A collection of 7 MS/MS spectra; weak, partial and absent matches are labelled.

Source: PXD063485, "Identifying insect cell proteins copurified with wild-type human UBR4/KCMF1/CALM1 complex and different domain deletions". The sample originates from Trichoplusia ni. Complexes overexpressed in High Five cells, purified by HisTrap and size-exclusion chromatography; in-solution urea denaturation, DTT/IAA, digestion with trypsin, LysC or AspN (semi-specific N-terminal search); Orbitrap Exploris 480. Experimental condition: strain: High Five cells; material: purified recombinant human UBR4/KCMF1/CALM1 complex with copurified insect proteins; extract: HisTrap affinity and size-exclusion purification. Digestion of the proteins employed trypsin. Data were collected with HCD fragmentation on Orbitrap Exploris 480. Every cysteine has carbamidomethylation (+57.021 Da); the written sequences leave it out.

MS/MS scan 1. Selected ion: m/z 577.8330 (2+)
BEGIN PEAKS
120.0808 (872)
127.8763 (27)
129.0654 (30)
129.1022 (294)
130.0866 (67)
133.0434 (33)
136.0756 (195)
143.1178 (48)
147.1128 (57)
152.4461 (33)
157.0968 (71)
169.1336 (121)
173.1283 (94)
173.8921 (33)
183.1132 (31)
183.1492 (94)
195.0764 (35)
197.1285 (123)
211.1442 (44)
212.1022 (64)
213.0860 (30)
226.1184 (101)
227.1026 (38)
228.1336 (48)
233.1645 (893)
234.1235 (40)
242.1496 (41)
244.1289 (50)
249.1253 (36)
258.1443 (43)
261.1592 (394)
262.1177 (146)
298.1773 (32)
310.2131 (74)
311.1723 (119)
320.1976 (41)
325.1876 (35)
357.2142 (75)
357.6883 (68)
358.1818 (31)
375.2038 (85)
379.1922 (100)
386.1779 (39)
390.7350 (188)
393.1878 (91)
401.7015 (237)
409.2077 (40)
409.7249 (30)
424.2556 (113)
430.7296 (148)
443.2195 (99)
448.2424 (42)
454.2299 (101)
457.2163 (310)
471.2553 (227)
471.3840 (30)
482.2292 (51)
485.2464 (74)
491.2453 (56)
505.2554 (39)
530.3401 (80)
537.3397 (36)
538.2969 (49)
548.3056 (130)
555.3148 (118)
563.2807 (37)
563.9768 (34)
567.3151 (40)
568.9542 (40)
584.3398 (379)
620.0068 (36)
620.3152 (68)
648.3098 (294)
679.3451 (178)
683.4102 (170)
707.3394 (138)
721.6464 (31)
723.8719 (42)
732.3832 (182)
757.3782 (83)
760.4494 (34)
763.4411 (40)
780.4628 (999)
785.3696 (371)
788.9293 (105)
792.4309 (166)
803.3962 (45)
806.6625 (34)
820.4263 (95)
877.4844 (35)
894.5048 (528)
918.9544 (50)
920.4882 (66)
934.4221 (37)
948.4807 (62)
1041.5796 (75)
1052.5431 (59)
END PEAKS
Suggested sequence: LFNPVLNLD(-h2o)K - 90%
Formula: C55H87N13O14
Bonds covered: 9 of 9
Neutral mass: 1153.651 Da
Order not fixed by the main ion series: none
Matched peaks:
780.4628 y7
233.1645 a2
120.0808 immonium F
894.5048 y8
261.1592 b2
584.3398 y5
129.1022 y1-H2O
471.2553 y4
390.7350 y7 2+
683.4102 y6
262.1177 internal-FN
197.1285 internal-PV
169.1336 internal-PV-CO
311.1723 internal-NPV
424.2556 internal-NPVL
454.2299 y4-NH3
226.1184 y2-H2O
375.2038 b3
357.2142 y3
1041.5796 y9
310.2131 internal-PVL
130.0866 y1-NH3
212.1022 internal-NP
147.1128 y1
244.1289 y2
228.1336 internal-LN
763.4411 y7-NH3
234.1235 internal-FN-CO
567.3151 y5-NH3
227.1026 y2-NH3
537.3397 internal-PVLNL
877.4844 y8-NH3

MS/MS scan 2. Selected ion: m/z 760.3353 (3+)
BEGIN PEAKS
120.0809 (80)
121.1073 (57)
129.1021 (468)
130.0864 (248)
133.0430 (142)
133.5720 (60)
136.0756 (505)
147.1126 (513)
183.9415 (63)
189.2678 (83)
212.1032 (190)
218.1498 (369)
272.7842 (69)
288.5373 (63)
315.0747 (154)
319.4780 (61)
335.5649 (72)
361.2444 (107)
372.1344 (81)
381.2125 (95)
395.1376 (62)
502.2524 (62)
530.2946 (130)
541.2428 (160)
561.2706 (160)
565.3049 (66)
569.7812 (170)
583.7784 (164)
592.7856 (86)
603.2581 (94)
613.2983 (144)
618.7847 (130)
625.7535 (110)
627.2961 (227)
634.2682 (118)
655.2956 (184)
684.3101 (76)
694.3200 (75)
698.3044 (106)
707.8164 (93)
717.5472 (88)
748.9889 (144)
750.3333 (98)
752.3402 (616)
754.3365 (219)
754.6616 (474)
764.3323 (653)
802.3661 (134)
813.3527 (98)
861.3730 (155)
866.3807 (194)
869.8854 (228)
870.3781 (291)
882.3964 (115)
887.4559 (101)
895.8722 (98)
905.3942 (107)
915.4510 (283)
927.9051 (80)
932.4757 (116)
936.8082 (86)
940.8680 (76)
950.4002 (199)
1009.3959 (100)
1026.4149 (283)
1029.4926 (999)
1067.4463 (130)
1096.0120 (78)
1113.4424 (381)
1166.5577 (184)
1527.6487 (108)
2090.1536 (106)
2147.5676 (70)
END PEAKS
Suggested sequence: CGN(-nh3)LARFINHSCNPNCYAK - 50%; else CGNLARFIN(-nh3)HSCNPNCYAK - 20%
The doubt is over which residue is modified.
Neutral mass: 2277.984 Da
Matched peaks (top candidate):
1029.4926 b9
764.3323 b13 2+
752.3402 y6
147.1126 y1
136.0756 immonium Y
754.6616 precursor-NH3 3+
129.1021 y1-H2O
1113.4424 y9
218.1498 y2
1026.4149 y8
915.4510 b8
130.0864 y1-NH3
869.8854 b15 2+
627.2961 b11 2+
754.3365 precursor-H2O 3+
866.3807 y7
212.1032 internal-NP
655.2956 b6
1166.5577 b10
583.7784 b10 2+
541.2428 y4
861.3730 b15-NH3 2+
315.0747 b3
133.0430 a1
802.3661 b7
618.7847 b11-NH3 2+
882.3964 y14-NH3 2+
625.7535 y10 2+
1527.6487 b13
698.3044 b12-H2O 2+
887.4559 a8
1009.3959 y8-NH3
381.2125 y3
372.1344 internal-CNP
120.0809 immonium F
395.1376 internal-CYA

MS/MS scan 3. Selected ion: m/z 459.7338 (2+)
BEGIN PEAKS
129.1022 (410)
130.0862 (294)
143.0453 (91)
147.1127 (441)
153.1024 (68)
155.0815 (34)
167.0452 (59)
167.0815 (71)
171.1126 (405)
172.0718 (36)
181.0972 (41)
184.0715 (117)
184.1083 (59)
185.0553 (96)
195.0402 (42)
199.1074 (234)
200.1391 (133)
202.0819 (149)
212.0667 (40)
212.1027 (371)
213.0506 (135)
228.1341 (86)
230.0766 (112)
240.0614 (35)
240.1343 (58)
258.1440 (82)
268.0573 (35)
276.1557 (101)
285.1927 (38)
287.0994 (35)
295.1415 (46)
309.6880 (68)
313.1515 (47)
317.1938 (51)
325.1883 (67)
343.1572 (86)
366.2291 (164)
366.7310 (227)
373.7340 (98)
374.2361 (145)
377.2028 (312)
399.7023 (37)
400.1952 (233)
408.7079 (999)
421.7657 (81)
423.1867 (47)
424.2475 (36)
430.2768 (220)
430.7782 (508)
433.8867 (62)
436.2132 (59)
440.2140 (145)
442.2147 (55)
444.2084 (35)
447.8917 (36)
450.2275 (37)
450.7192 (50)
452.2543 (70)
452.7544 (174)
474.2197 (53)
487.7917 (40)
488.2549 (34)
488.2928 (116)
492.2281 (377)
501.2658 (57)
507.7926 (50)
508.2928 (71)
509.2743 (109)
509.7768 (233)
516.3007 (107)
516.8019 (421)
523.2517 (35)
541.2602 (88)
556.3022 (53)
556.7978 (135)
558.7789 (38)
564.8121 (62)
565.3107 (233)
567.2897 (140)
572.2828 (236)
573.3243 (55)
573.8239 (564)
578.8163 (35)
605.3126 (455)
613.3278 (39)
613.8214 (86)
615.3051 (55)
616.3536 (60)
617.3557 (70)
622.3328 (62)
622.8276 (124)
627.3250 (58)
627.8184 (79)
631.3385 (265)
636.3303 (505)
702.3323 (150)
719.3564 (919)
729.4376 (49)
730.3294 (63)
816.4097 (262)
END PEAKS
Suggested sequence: TPNIDTEK with an M+1 precursor - 99%
Formula: C38H64N10O16
Bonds covered: 7 of 7
Neutral mass: 917.453 Da (M+1 peak)
Order not fixed by the main ion series: none
Matched peaks:
408.7079 y7 2+
719.3564 y6
605.3126 y5
147.1127 y1
129.1022 y1-H2O
171.1126 a2
492.2281 y4
377.2028 y3
130.0862 y1-NH3
816.4097 y7
199.1074 b2
400.1952 y7-NH3 2+
702.3323 y6-NH3
440.2140 internal-PNID
276.1557 y2
541.2602 b5
258.1440 y2-H2O
325.1883 internal-PNI
474.2197 y4-H2O
450.7192 precursor-NH3 2+
313.1515 b3
295.1415 b3-H2O
181.0972 b2-H2O
399.7023 y7-H2O 2+
450.2275 precursor-H2O 2+
523.2517 b5-H2O
444.2084 internal-NIDT

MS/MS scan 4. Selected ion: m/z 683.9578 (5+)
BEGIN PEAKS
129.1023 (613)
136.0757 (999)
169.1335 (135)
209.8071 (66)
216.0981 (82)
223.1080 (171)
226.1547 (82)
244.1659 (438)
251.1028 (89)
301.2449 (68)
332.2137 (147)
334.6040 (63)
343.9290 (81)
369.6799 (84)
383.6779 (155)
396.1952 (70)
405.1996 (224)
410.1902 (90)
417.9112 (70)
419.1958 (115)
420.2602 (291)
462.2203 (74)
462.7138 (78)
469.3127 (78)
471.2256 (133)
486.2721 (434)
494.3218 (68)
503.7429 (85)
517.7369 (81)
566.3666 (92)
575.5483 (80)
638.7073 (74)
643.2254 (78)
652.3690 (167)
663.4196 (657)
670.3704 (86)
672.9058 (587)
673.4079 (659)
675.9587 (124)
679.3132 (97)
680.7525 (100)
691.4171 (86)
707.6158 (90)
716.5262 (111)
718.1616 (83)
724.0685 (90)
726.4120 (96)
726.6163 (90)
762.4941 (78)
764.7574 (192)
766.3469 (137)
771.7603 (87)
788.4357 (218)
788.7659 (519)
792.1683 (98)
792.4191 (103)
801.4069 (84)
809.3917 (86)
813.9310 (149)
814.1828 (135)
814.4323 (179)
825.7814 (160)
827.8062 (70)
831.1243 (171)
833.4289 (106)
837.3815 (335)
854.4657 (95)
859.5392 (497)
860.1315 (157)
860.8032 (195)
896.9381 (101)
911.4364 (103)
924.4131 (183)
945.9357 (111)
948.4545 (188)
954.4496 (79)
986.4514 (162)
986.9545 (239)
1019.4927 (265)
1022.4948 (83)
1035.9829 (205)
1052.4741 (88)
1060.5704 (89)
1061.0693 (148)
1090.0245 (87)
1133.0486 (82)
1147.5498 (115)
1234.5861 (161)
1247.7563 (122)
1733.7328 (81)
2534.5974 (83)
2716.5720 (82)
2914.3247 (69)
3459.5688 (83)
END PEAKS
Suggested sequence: YSGRTNSASQADYTGRGGAAVPPYKPVPPPKPK with an M+1 precursor - 99%
Formula: C152H236N44O46
Bonds covered: 19 of 32
Neutral mass: 3414.753 Da (M+1 peak)
Order not fixed by the main ion series: Y1-S2, G3-N6, Y13-A20, P30-K31, P32-K33
Matched peaks:
136.0757 immonium Y
673.4079 y12 2+ isotope
663.4196 y6
129.1023 y1-H2O
672.9058 y12 2+
788.7659 y23 3+ isotope
859.5392 y8
244.1659 y2
486.2721 internal-PPYK
837.3815 b8
420.2602 internal-PPPK
986.9545 b20 2+ isotope
788.4357 y23 3+
1035.9829 b21 2+
764.7574 y22 3+
924.4131 b9
831.1243 y24 3+
223.1080 a2
986.4514 b20 2+
860.1315 y25 3+
383.6779 b7 2+
332.2137 y6 2+
766.3469 b7
1247.7563 y11
419.1958 b8 2+
679.3132 b6
726.4120 y21 3+
566.3666 y5
410.1902 b8-H2O 2+
251.1028 b2
1052.4741 b10
809.3917 a8
1133.0486 b23 2+
226.1547 y2-H2O
216.0981 internal-TN
517.7369 b10-H2O 2+
462.7138 b9 2+
762.4941 y7
469.3127 y4
494.3218 y9 2+

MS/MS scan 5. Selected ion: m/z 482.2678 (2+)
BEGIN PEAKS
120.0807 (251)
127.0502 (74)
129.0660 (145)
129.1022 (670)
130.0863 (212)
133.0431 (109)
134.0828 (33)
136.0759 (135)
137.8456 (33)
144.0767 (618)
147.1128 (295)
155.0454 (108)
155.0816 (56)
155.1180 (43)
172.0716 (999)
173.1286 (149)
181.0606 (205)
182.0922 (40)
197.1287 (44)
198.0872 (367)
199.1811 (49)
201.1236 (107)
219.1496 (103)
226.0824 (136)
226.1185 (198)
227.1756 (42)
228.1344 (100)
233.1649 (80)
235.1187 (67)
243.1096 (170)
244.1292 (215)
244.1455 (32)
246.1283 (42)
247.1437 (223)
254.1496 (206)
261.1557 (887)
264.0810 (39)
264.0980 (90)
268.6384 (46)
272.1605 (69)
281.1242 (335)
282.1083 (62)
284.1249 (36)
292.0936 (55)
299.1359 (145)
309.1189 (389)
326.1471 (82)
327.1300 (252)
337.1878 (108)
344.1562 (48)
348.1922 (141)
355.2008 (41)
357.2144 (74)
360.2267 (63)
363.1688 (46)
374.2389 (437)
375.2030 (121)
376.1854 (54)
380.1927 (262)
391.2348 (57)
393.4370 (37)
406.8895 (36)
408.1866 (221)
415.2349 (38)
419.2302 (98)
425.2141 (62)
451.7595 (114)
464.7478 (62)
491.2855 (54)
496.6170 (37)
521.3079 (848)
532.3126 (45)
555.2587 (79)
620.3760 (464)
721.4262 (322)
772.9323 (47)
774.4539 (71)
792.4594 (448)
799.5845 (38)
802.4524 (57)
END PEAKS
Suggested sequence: (carb)-QATVFLNK - 85%
Formula: C43H70N12O13
Bonds covered: 7 of 7
Neutral mass: 962.521 Da
Order not fixed by the main ion series: none
Matched peaks:
172.0716 b1
261.1557 y2
521.3079 y4
129.1022 y1-H2O
144.0767 a1
620.3760 y5
792.4594 y7
374.2389 y3
721.4262 y6
147.1128 y1
327.1300 b3-NH3
120.0807 immonium F
247.1437 internal-VF
244.1292 y2-NH3
130.0863 y1-NH3
254.1496 internal-ATV-H2O
243.1096 b2
173.1286 internal-TV-CO
348.1922 internal-TVF
226.0824 b2-NH3
375.2030 internal-FLN
201.1236 internal-TV
219.1496 internal-VF-CO
228.1344 internal-LN
419.2302 internal-ATVF
326.1471 b3-H2O
357.2144 y3-NH3
774.4539 y7-H2O
272.1605 internal-ATV
360.2267 internal-VFL
425.2141 b4-H2O
344.1562 b3

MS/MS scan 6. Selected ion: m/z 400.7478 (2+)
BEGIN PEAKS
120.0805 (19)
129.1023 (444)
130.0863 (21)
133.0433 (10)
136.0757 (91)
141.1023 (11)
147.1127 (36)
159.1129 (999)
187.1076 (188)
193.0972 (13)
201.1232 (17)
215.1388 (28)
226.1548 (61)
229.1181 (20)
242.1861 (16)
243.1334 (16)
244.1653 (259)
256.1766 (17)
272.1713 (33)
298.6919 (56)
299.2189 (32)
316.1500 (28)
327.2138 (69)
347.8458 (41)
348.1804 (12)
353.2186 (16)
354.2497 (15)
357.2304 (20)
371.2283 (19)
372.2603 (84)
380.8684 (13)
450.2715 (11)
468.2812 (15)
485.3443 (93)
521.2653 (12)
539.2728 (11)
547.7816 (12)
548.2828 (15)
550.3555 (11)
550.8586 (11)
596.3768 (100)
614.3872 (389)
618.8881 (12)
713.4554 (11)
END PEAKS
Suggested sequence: SVEIKPK - 99%
Formula: C36H65N9O11
Bonds covered: 6 of 6
Neutral mass: 799.481 Da
Order not fixed by the main ion series: none
Matched peaks:
159.1129 a2
129.1023 y1-H2O
614.3872 y5
244.1653 y2
187.1076 b2
596.3768 y5-H2O
485.3443 y4
372.2603 y3
226.1548 y2-H2O
298.6919 y5-H2O 2+
147.1127 y1
215.1388 internal-EI-CO
316.1500 b3
130.0863 y1-NH3
357.2304 y6 2+
229.1181 internal-VE
371.2283 internal-EIK
201.1232 internal-VE-CO
353.2186 internal-EIK-H2O
243.1334 internal-EI
242.1861 internal-IK
468.2812 internal-EIKP
354.2497 y3-H2O
713.4554 y6

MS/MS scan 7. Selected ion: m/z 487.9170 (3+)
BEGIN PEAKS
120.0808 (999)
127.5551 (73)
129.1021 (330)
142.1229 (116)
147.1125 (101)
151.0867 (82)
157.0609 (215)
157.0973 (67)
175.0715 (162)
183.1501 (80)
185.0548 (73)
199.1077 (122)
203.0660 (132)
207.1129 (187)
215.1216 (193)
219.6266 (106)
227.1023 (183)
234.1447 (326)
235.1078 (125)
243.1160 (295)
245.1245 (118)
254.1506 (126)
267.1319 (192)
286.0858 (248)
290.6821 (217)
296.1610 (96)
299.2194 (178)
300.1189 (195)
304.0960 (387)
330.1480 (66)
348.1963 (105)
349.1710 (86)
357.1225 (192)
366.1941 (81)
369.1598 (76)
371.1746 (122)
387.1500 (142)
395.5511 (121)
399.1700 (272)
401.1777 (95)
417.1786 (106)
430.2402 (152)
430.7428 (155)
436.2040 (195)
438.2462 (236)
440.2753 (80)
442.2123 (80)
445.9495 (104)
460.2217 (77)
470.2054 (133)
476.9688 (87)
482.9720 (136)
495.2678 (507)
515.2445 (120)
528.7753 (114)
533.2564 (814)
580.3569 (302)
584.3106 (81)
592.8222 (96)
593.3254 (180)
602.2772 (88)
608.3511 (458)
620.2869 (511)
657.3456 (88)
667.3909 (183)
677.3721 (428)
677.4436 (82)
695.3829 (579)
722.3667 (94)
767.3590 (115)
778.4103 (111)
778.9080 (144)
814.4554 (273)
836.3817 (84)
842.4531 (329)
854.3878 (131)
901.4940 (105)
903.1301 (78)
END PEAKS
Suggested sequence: (pyro)-EAVRGISFSPSDSK - 70%
Neutral mass: 1460.729 Da
Matched peaks:
120.0808 immonium F
533.2564 y5
695.3829 b7
620.2869 y6
495.2678 b5
608.3511 b6
677.3721 b7-H2O
129.1021 y1-H2O
842.4531 b8
234.1447 y2
580.3569 a6
814.4554 a8
438.2462 b4
436.2040 y4
300.1189 internal-PSD
267.1319 y5 2+
207.1129 internal-SF-CO
667.3909 a7
175.0715 internal-SD-CO
387.1500 internal-SPSD
203.0660 internal-SD
854.3878 y8
254.1506 a3
235.1078 internal-SF
515.2445 y5-H2O
767.3590 y7
219.6266 b4 2+
348.1963 b7 2+
147.1125 y1
602.2772 y6-H2O
349.1710 y3
836.3817 y8-H2O
185.0548 internal-SD-H2O